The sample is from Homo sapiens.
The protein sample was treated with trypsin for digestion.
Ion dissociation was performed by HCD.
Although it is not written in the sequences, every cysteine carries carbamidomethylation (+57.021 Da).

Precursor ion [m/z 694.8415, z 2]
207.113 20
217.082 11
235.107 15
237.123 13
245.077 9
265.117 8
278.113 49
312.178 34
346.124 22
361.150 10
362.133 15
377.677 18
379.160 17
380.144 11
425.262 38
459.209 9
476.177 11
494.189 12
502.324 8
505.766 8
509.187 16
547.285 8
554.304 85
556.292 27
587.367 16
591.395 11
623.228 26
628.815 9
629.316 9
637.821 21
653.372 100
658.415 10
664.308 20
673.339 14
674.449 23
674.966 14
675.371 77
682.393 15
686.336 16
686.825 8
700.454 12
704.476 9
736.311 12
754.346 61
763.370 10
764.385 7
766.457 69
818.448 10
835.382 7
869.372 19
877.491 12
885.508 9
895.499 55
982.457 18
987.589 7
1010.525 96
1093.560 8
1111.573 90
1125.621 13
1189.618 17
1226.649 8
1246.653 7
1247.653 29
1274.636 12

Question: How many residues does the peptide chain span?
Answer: Number of residues: 11.

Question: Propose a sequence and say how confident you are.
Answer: (carb)-AYTDELVELHR (confident, 99%)

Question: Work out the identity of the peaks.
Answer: 653.372 [y5], 1010.525 [y8], 1111.573 [y9], 554.304 [y4], 766.457 [y6], 895.499 [y7], 278.113 [b2], 425.262 [y3], 312.178 [y2], 556.292 [y9^2], 623.228 [b5], 346.124 [int. TDE], 637.821 [y10^2], 379.160 [b3], 686.336 [parent-17^2], 509.187 [int. YTDE], 362.133 [int. YTD-18], 237.123 [int. YT-28], 494.189 [b4], 1274.636 [y10], 736.311 [b6], 877.491 [y7-18], 380.144 [int. YTD], 476.177 [b4-18], 217.082 [int. TD], 361.150 [b3-18], 629.316 [y10-18^2 iso1], 628.815 [y10-18^2], 245.077 [int. DE], 459.209 [int. TDEL], 265.117 [int. YT], 505.766 [y8^2], 547.285 [y9-18^2], 1093.560 [y9-18], 835.382 [b7]

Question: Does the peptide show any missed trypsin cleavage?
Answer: No missed sites.

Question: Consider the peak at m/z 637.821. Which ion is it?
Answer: The signal at m/z 637.821 is annotated y10^2: the last 10 residues (YTDELVELHR), charge 2+.

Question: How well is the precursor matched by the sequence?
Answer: The calculated m/z comes out at 694.8439, for an error of -3.4 ppm.

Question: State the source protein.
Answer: Protein ENL (MLLT1, Q03111), residues 494 to 504.